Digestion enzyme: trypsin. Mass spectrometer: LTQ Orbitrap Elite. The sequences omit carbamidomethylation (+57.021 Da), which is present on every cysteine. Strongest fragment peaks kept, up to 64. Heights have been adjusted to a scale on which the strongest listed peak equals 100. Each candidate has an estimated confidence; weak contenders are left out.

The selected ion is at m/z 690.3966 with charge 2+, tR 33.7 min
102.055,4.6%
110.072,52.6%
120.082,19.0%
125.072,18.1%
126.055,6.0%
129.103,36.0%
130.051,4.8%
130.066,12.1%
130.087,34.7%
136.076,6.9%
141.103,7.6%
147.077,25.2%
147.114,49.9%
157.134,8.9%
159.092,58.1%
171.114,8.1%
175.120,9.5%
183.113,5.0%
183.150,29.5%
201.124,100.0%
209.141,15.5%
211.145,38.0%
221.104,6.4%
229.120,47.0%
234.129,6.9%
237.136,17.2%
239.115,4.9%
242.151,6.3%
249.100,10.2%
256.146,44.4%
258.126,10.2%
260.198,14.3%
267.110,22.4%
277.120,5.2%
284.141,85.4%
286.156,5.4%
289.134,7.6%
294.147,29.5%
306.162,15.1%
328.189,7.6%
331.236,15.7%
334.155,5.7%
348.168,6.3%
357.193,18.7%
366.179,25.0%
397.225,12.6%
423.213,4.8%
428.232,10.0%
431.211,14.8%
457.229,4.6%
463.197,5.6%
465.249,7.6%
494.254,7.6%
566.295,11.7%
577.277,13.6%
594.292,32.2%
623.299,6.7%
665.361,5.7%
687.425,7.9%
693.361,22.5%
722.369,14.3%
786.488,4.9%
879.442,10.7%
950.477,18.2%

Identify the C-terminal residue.
K, that is, lysine.

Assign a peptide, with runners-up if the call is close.
DIVEHVWAVALK
Confidence in the match: firm, 99%
Could also be: none close

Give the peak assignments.
- a2, 201.124
- Imm-W, 159.092
- Imm-H, 110.072
- y1, 147.114
- b2, 229.120
- y1-H2O, 129.103
- y1-NH3, 130.087
- b5, 594.292
- int(VEH), 366.179
- b6, 693.361
- int(EH), 267.110
- int(VWA), 357.193
- b8, 950.477
- int(HV), 237.136
- y3, 331.236
- int(HV-CO), 209.141
- y2, 260.198
- a5, 566.295
- b7, 879.442
- int(WA), 258.126
- int(EH-H2O), 249.100
- int(WAVA), 428.232
- int(AV), 171.114
- y6, 687.425
- int(VEHV), 465.249
- b3, 328.189
- int(HVWA), 494.254
- int(VEH-H2O), 348.168
- int(AVA), 242.151
- a6, 665.361
- int(VW), 286.156
- int(EH-CO), 239.115
- y7, 786.488
- int(HVW), 423.213
- Imm-E, 102.055
- b4, 457.229

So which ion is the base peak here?
You are looking at a2 at m/z 201.124, which corresponds to the first 2 residues (DI), charge 1+, minus CO.